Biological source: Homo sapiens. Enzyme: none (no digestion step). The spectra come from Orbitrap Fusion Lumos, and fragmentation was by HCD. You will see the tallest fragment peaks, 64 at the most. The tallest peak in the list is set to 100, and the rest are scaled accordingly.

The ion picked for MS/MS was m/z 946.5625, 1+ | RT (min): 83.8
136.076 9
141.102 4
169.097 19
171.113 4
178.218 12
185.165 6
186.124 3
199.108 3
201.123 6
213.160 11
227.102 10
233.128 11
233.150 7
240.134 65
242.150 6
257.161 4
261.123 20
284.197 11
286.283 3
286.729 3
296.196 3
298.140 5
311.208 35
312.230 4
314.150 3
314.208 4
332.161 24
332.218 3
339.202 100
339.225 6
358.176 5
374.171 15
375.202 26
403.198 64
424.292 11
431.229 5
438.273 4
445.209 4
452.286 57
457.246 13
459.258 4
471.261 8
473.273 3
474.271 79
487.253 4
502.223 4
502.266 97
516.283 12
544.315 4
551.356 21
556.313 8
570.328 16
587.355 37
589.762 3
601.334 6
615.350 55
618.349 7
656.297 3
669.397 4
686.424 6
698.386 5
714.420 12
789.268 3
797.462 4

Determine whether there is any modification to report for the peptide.
No reportable modification.

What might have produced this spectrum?
YPAAVIVTL, 99%

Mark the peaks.
- immonium Y, 136.076
- a2, 233.128
- y2, 233.150
- int. PAA, 240.134
- int. AAV, 242.150
- b2, 261.123
- int. AVI, 284.197
- int. VIV, 312.230
- y3-H2O, 314.208
- b3, 332.161
- y3, 332.218
- int. PAAV, 339.202
- a4, 375.202
- b4, 403.198
- int. PAAVI, 452.286
- a5, 474.271
- b5, 502.266
- int. PAAVIV, 551.356
- a6, 587.355
- b6, 615.350
- a7, 686.424
- b7, 714.420
- b8-H2O, 797.462

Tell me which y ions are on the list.
y2 and y3.

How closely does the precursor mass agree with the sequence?
Calculated m/z: 946.5608; error: +1.8 ppm.